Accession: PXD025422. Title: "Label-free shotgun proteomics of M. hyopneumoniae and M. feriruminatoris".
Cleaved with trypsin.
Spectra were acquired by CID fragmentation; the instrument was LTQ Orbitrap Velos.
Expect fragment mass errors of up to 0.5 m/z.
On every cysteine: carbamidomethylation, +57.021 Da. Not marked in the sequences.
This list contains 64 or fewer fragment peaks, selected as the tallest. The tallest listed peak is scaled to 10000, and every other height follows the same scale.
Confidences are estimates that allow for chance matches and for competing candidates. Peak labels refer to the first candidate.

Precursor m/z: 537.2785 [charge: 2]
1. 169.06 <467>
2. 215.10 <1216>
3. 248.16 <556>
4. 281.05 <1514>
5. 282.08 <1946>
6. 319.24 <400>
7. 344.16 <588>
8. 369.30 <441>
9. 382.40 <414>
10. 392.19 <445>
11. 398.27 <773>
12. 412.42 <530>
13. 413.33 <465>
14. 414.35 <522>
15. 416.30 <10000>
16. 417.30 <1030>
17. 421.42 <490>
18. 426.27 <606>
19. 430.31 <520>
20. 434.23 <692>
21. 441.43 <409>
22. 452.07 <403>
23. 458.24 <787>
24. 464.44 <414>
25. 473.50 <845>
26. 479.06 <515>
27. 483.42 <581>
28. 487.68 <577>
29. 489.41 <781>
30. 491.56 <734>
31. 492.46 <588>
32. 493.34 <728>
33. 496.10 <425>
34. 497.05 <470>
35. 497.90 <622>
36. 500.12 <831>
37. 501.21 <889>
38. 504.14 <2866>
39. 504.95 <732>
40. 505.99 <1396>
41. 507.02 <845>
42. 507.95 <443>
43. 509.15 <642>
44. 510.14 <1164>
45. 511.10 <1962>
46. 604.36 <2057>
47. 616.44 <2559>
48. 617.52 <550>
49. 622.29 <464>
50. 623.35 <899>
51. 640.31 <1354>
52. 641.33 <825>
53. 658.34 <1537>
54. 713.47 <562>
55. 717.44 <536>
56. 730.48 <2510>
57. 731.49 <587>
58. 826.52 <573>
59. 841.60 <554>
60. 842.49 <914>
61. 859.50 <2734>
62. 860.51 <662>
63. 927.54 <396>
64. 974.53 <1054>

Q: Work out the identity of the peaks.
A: 248.16 is y2 +TK, 319.24 is y3 +A, 416.30 is y4 +P, 616.44 is y6 +SL, 730.48 is y7 +N, 859.50 is y8 +E, 974.53 is y9 +D, 215.10 is b2 +VD, 344.16 is b3 +E, 458.24 is b4 +N, 658.34 is b6 +SL, 826.52 is b8 +PA, 927.54 is b9 +T, 398.27 is y4-18, 713.47 is y7-17, 842.49 is y8-17, 640.31 is b6-18, 417.30 is y4 isotope, 617.52 is y6 isotope, 731.49 is y7 isotope, 860.51 is y8 isotope

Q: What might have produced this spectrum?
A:
* VDENSLPATK - 0.99

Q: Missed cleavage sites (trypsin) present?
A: Zero.

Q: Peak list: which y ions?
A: y2, y3, y4, y6, y7, y8 and y9.

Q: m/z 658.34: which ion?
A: What appears at m/z 658.34 is b6, namely the first 6 residues (VDENSL), charge 1+.

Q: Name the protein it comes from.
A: PDxFFG protein (mhp165, Q601N7, Mesomycoplasma hyopneumoniae), residues 1479 to 1488.